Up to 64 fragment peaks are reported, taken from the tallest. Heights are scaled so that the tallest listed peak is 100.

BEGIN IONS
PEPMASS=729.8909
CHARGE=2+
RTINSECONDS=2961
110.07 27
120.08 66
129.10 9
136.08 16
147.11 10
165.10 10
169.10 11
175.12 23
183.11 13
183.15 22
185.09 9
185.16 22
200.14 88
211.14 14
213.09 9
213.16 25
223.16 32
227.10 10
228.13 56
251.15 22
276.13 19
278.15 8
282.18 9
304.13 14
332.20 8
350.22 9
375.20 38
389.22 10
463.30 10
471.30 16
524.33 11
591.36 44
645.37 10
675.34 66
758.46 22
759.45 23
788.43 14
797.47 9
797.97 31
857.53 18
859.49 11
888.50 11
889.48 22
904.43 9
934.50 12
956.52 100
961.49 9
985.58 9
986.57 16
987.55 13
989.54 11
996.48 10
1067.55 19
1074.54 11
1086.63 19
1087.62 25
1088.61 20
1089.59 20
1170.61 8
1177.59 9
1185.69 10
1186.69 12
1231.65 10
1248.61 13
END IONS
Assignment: NLFQPALPSASWK
ID confidence: near certain, 99%
Elemental formula: C69H103N17O18
Share of listed intensity explained: 38%
Backbone bonds with an ion: 6 of 12
From protein: GDH/6PGL endoplasmic bifunctional protein (SPSB1, A0AAA9SPV0)
Taxon: Bos taurus
Order taken from the database: N1-L2, P5-A6, P8-W12
Ions assigned:
956.52 y9
200.14 a2
675.34 y6
120.08 F immonium
228.13 b2
375.20 b3
1067.55 y10-NH3
788.43 y7
147.11 y1
389.22 int(LFQ)
1231.65 y11
129.10 y1-H2O
282.18 int(PAL)
Apparently also in the isolation window: HIVLQPPTIVTQVIEVNKR (3+, m/z 728.77): y1 175.12, b2 251.15, b3 350.22, b4 463.30, b5 591.36, y5 645.37, y6 758.46, y8 985.58, y9 1086.63, y10 1185.69

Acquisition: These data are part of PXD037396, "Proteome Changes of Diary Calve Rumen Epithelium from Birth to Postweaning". Sample from Bos taurus. Conditions of this sample: strain: Holstein; material: rumen epithelium. Proteins were subjected to digestion with trypsin. The instrument in this experiment was Q Exactive HF; ions were fragmented by HCD.